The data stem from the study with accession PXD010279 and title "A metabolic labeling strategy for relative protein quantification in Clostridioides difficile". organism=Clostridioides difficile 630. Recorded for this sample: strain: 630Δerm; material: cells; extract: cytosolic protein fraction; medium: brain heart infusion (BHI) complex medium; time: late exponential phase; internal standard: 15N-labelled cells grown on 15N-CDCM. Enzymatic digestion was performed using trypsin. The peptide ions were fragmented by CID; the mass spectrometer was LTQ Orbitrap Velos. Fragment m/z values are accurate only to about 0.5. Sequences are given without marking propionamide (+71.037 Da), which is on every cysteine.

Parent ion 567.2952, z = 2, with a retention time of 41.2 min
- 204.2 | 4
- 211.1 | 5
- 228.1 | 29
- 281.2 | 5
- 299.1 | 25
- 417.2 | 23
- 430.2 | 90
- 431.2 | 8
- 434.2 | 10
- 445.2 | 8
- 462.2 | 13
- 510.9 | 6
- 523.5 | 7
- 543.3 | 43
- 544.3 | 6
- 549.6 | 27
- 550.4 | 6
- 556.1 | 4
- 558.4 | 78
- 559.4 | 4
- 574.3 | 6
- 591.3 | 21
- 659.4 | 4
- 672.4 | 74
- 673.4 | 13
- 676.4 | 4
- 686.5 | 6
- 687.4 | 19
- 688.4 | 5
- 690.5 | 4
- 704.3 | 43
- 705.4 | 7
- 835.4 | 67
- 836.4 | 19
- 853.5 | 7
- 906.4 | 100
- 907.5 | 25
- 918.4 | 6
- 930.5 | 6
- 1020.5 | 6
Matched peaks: y2 at 204.2, b2-NH3 at 211.1, b2 at 228.1, b3-H2O at 281.2, b3 at 299.1, y4 at 430.2, y4+i at 431.2, a4 at 434.2, b4-NH3 at 445.2, b4 at 462.2, y9^2 at 510.9, y5 at 543.3, y5+i at 544.3, precursor-H2O^2 at 558.4, b5-NH3 at 574.3, b5 at 591.3, y6 at 672.4, y6+i at 673.4, a6 at 676.4, b6-NH3 at 687.4, b6-NH3+i at 688.4, b6 at 704.3, b6+i at 705.4, y7 at 835.4, y7+i at 836.4, y8 at 906.4, y8+i at 907.5, b8 at 930.5, y9 at 1020.5
First choice: LNAYEIPEGK, 0.99
Modifications: none | Molecular formula: C51H80N12O17 | Theoretical neutral mass: 1132.5764 Da | Precursor mass error: -0.5 ppm | From protein: DNA gyrase subunit A (gyrA, Q18C90) | Protein positions: 566-575 | Species: Clostridioides difficile | Order not fixed by the main ion series: P7-E8, G9-K10